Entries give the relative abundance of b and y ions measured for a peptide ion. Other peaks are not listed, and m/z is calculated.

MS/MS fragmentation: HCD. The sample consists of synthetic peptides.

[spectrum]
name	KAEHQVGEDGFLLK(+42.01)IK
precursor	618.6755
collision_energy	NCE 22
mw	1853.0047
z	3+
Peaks
147.11 [0.440] = y1+
200.14 [0.080] = b2+
260.20 [0.160] = y2+
297.65 [0.180] = b5++
347.19 [0.540] = b6++
430.30 [0.170] = y3+
440.22 [0.450] = b8++
466.24 [0.120] = b4+
497.73 [0.700] = b9++
526.24 [0.450] = b10++
543.39 [0.540] = y4+
594.30 [0.180] = b5+
599.78 [1.000] = b11++
656.32 [0.590] = b12++
656.47 [0.620] = y5+
712.86 [0.890] = b13++
797.91 [0.430] = b14++
854.46 [0.330] = b15++
860.56 [0.360] = y7+
863.46 [0.370] = y15++
975.59 [0.330] = y8+
1161.65 [0.150] = y10+

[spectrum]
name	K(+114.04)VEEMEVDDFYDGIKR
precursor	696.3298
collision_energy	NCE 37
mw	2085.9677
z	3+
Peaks
175.12 [0.460] = y1+
237.16 [0.070] = y4++
303.21 [0.170] = y2+
342.21 [0.120] = b2+
376.21 [0.060] = y6++
471.26 [0.110] = b3+
473.32 [1.000] = y4+
588.35 [0.560] = y5+
600.30 [0.180] = b4+
731.34 [0.180] = b5+
751.41 [0.730] = y6+
860.38 [0.260] = b6+
898.48 [0.440] = y7+
1013.51 [0.310] = y8+
1128.53 [0.480] = y9+
1227.60 [0.200] = y10+
1356.64 [0.120] = y11+

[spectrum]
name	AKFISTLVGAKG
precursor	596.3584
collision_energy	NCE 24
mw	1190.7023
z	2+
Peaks
200.14 [0.910] = b2+
204.13 [0.130] = y2+
275.17 [0.020] = y3+
332.19 [0.190] = y4+
347.21 [0.270] = b3+
431.26 [0.100] = y5+
460.29 [0.190] = b4+
496.79 [0.020] = y10++
544.35 [0.050] = y6+
547.32 [0.050] = b5+
558.84 [0.070] = b11++
560.84 [0.220] = y11++
645.39 [0.100] = y7+
648.37 [0.020] = b6+
732.43 [0.460] = y8+
761.46 [0.040] = b7+
845.51 [0.370] = y9+
860.52 [0.080] = b8+
917.55 [0.040] = b9+
988.58 [0.120] = b10+
992.58 [1.000] = y10+

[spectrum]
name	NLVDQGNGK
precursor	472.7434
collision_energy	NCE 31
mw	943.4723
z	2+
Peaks
147.11 [0.110] = y1+
204.13 [0.070] = y2+
228.13 [0.400] = b2+
318.18 [0.050] = y3+
327.20 [0.130] = b3+
375.20 [0.150] = y4+
503.26 [0.230] = y5+
618.28 [0.650] = y6+
717.35 [1.000] = y7+

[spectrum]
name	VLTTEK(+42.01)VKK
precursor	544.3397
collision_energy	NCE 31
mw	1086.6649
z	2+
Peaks
147.11 [0.070] = y1+
213.16 [0.300] = b2+
275.21 [0.060] = y2+
314.21 [0.040] = b3+
374.28 [0.020] = y3+
387.74 [0.020] = y6++
407.24 [0.020] = b7++
438.26 [0.270] = y7++
494.81 [0.220] = y8++
673.42 [0.110] = y5+
714.40 [0.030] = b6+
774.47 [0.250] = y6+
813.47 [0.010] = b7+
875.52 [1.000] = y7+
988.60 [0.120] = y8+

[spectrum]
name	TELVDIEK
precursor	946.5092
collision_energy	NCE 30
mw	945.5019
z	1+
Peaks
147.11 [0.130] = y1+
231.10 [0.760] = b2+
276.16 [0.230] = y2+
344.18 [1.000] = b3+
389.24 [0.380] = y3+
443.25 [0.250] = b4+
504.27 [0.660] = y4+
558.28 [0.900] = b5+
603.33 [0.270] = y5+
671.36 [0.150] = b6+
716.42 [0.240] = y6+

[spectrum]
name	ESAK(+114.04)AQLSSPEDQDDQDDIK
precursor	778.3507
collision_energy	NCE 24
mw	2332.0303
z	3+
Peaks
147.11 [0.060] = y1+
260.20 [0.090] = y2+
375.22 [0.040] = y3+
490.25 [0.030] = y4+
530.26 [0.040] = b4+
546.23 [0.040] = y9++
601.29 [0.030] = b5+
618.31 [0.040] = y5+
659.28 [1.000] = y11++
679.32 [0.030] = b12++
702.79 [0.290] = y12++
729.35 [0.100] = b6+
733.34 [0.070] = y6+
746.31 [0.050] = y13++
802.85 [0.140] = y14++
842.44 [0.110] = b7+
848.36 [0.170] = y7+
858.37 [0.030] = b15++
866.88 [0.030] = y15++
902.40 [0.040] = y16++
929.47 [0.080] = b8+
976.42 [0.080] = y8+
979.91 [0.030] = b17++
1016.50 [0.180] = b9+
1023.47 [0.050] = y17++
1058.99 [0.050] = y18++
1091.45 [0.170] = y9+
1102.50 [0.030] = y19++
1220.49 [0.110] = y10+
1317.54 [0.310] = y11+
1404.58 [0.060] = y12+
1491.61 [0.040] = y13+

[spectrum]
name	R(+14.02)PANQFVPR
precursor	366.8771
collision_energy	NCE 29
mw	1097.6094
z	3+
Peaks
136.59 [0.020] = y2++
175.12 [0.420] = y1+
227.13 [0.100] = b4++
268.18 [0.320] = b2+
272.17 [1.000] = y2+
339.21 [0.390] = b3+
371.24 [0.560] = y3+
453.26 [0.420] = b4+
518.31 [0.530] = y4+
581.32 [0.280] = b5+
646.37 [0.030] = y5+
728.38 [0.030] = b6+

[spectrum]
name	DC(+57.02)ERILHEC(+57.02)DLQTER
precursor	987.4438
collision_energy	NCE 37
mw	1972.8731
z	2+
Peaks
175.12 [0.752] = y1+
276.06 [0.320] = b2+
304.16 [0.072] = y2+
405.11 [0.175] = b3+
462.72 [0.103] = b7++
527.24 [0.113] = b8++
561.21 [0.309] = b4+
646.35 [1.000] = y5+
664.77 [0.577] = b10++
721.31 [0.103] = b11++
761.38 [0.103] = y6+
785.39 [0.155] = y12++
787.38 [0.206] = b6+
921.41 [0.320] = y7+
924.44 [0.258] = b7+
929.93 [0.660] = y14++
1050.45 [0.309] = y8+
1053.48 [0.103] = b8+
1187.51 [0.361] = y9+
1213.51 [0.165] = b9+
1300.59 [0.278] = y10+
1328.54 [0.567] = b10+
1413.68 [0.134] = y11+